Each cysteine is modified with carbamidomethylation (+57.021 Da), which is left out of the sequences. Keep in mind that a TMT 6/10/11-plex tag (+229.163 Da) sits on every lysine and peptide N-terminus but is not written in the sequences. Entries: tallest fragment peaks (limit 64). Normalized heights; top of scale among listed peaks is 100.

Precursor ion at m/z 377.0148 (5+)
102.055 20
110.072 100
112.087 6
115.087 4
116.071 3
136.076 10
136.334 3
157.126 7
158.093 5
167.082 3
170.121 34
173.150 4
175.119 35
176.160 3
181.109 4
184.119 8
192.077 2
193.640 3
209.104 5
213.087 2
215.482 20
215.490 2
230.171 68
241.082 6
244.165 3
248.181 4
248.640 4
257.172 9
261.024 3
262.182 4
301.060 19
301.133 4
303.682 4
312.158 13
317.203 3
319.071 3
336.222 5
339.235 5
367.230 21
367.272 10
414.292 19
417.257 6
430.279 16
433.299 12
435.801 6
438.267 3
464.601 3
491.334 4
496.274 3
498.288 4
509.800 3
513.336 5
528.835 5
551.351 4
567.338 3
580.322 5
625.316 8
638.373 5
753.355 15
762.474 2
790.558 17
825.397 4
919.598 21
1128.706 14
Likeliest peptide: HEEEAHEKGK
Reliability: 0.99
Modifications: only the fixed ones; Monoisotopic mass: 1880.0361 Da; Error: +0.8 ppm; Backbone bonds with an ion: 7 of 9; Neutral mass: 1880.038 Da; Stretches of unproven order: E4-A5, G9-K10
Peak labels:
102.055: Imm-E
110.072: Imm-H
184.119: b1^2+
230.171: intact tag
248.640: b2^2+
339.235: a1
367.230: b1
433.299: y2
496.274: b2
528.835: y5^2+
625.316: b3
790.558: y3
825.397: b5
919.598: y4

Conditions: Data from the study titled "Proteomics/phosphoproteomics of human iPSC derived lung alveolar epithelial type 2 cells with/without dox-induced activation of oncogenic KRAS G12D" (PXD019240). Sample species: Homo sapiens. The sample: strain: iPSC line with NKX2-1 GFP and SFTPC tdTomato reporters; material: iPSC-derived alveolar epithelial type 2 cells; genotype: doxycycline-inducible KRAS G12D in AAVS1; extract: whole proteome; tmt mix: doxycycline vs vehicle. Enzyme used for proteolysis: trypsin. These spectra were measured on Q Exactive HF-X. The software merged each recognised isotope cluster into one peak at charge 1.